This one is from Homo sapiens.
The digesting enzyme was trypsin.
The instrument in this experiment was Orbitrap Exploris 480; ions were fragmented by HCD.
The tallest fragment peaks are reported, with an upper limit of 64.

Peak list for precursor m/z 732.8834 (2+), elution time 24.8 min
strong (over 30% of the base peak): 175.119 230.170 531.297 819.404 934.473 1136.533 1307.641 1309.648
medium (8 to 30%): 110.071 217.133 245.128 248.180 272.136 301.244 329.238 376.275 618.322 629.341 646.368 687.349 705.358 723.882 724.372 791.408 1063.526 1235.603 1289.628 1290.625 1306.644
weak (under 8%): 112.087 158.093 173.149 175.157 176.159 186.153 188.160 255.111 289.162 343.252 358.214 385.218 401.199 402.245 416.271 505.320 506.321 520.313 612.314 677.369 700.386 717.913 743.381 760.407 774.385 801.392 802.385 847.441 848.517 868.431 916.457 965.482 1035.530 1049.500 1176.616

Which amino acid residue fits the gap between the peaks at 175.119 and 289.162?
The match is asparagine (N): gap 114.043, residue mass 114.043.

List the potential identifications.
[TMT6plex]-VSDSSNPFLNR, 99%

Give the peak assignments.
m/z 112.09: Imm-R-NH3
m/z 158.09: y1-NH3
m/z 175.12: y1
m/z 217.13: internal PF-CO
m/z 230.17: intact tag
m/z 245.13: internal PF
m/z 272.14: y2-NH3
m/z 289.16: y2
m/z 301.24: a1
m/z 329.24: b1
m/z 358.21: internal PFL
m/z 385.22: y3-NH3
m/z 402.25: y3
m/z 416.27: b2
m/z 531.30: b3
m/z 629.34: y5-NH3
m/z 646.37: y5
m/z 677.37: a5
m/z 687.35: b5-H2O
m/z 705.36: b5
m/z 723.88: prec-H2O 2+
m/z 724.37: prec-NH3 2+
m/z 743.38: y6-NH3
m/z 760.41: y6
m/z 791.41: a6
m/z 801.39: b6-H2O
m/z 802.39: b6-NH3
m/z 819.40: b6
m/z 847.44: y7
m/z 916.46: b7
m/z 934.47: y8
m/z 1035.53: a8
m/z 1049.50: y9
m/z 1063.53: b8
m/z 1136.53: y10
m/z 1176.62: b9

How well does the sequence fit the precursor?
The calculated m/z equals 732.8858; accordingly, the error equals -3.3 ppm.

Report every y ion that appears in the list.
y1, y2, y3, y5, y6, y7, y8, y9 and y10.

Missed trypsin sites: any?
It has none.

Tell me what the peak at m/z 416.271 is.
mz=416.271; ion=b2; description=the first 2 residues (VS), charge 1+